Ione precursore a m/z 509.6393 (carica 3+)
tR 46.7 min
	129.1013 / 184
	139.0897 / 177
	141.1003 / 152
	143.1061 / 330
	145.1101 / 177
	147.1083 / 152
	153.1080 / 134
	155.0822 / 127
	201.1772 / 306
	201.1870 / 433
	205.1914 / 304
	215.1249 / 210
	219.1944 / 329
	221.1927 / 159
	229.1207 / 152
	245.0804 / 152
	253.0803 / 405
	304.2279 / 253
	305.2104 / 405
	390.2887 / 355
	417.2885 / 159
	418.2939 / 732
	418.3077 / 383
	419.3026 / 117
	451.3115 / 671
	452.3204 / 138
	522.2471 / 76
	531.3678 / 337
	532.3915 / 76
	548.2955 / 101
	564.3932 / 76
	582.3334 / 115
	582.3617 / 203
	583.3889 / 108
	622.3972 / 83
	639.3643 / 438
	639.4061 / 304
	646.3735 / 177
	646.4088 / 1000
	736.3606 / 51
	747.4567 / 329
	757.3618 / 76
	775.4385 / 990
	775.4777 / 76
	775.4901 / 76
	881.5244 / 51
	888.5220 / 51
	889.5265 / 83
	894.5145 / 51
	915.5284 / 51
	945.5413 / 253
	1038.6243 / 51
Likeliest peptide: [iTRAQ8plex]-ILDELGMK[iTRAQ8plex]
Confidence: very high, 99%
Modified residues: an iTRAQ 8-plex tag on the N-terminus and an iTRAQ 8-plex tag on K8 | Molecular formula: C54[13C]14H119N15[15N]2O19S | Error: -2.5 ppm | Species: Thermococcus eurythermalis | Order taken from the database: none
Peak annotations: 646.41 b3; 775.44 b4; 418.29 b1; 451.31 y1; 639.36 y3; 305.21 tag ion; 390.29 a1; 531.37 b2; 945.54 b6; 582.36 y2; 452.32 y1 isotope; 419.30 b1 isotope; 881.52 y5; 888.52 b5

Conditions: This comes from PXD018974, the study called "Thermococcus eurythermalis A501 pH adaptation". Sample organism: Thermococcus eurythermalis. Cleaved with trypsin. Data were collected on TripleTOF 5600.